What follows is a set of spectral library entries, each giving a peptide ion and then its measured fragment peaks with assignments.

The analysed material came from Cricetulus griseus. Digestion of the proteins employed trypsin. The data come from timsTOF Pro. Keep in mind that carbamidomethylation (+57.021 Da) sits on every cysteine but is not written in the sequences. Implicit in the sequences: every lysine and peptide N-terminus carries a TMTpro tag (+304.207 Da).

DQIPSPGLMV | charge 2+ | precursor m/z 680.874
267.290 = 100%
661.382 = 98% [b3]
257.257 = 86%
253.229 = 81%
155.083 = 71%
259.262 = 69%
261.272 = 69%
265.284 = 66%
548.300 = 65% [b2]
845.471 = 44% [b5]
999.549 = 30% [b7]
633.393 = 30% [a3]
313.197 = 26%
201.125 = 13%
518.325 = 13%
185.096 = 13%
420.245 = 12% [b1]
239.137 = 12%
520.306 = 12% [a2]
333.162 = 11%
858.475 = 10%
169.135 = 10%
730.402 = 9%
941.526 = 8% [y9]
287.171 = 8%
841.436 = 8%
317.187 = 7%
271.126 = 7%
1070.607 = 7%
425.276 = 7%
104.053 = 7% [imm M]
827.453 = 6% [b5-H2O]
305.211 = 6%
516.292 = 6% [y5]
230.166 = 6%
268.169 = 6% [int. PGL]
958.533 = 6%
583.290 = 6% [int. PSPGLM]
452.313 = 6%
547.312 = 5%
Assignment confidence: 0.98

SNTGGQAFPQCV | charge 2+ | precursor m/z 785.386
257.247 = 100%
267.290 = 96%
255.249 = 95%
265.284 = 93%
920.475 = 85% [b7]
261.270 = 84%
251.250 = 81%
1067.542 = 77% [b8]
503.226 = 49% [y4]
115.086 = 45%
849.439 = 40% [b6]
120.082 = 33% [imm F]
110.072 = 25%
790.497 = 20%
1039.552 = 17% [a8]
664.356 = 14% [b4]
506.288 = 14% [b2]
821.445 = 13% [a6]
1100.552 = 12%
721.375 = 12% [b5]
1263.618 = 12%
798.394 = 12%
1350.673 = 11%
486.201 = 11% [y4-NH3]
386.151 = 10% [int. PQC]
226.119 = 10%
1567.765 = 10%
198.119 = 10%
1126.570 = 10%
607.334 = 9% [b3]
650.297 = 9% [y5]
877.527 = 9%
911.478 = 9%
1538.746 = 8%
1479.700 = 8%
1550.722 = 8%
2198.101 = 7%
1099.053 = 7%
460.738 = 7%
146.094 = 7%
Assignment confidence: 0.99

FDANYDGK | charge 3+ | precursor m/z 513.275
263.278 = 100%
136.077 = 98% [imm Y]
259.262 = 96%
257.255 = 94%
267.290 = 92%
255.250 = 83%
251.250 = 69%
567.307 = 50% [b2]
239.149 = 28%
237.095 = 17%
638.344 = 16% [b3]
752.388 = 13% [b4]
508.340 = 11% [y2]
452.282 = 10% [b1]
623.363 = 10% [y3]
424.288 = 7% [a1]
107.050 = 6%
605.355 = 5% [y3-H2O]
289.127 = 5%
305.216 = 5%
173.147 = 5%
293.112 = 4%
349.252 = 4%
451.318 = 4% [y1]
146.061 = 4%
170.072 = 4%
610.348 = 4% [a3]
281.146 = 3%
724.396 = 3% [a4]
317.170 = 3%
219.129 = 3%
235.124 = 3%
547.348 = 3%
323.100 = 3%
177.102 = 3%
229.113 = 3%
319.135 = 3%
188.070 = 3%
333.176 = 3%
495.333 = 2%
Assignment confidence: 0.99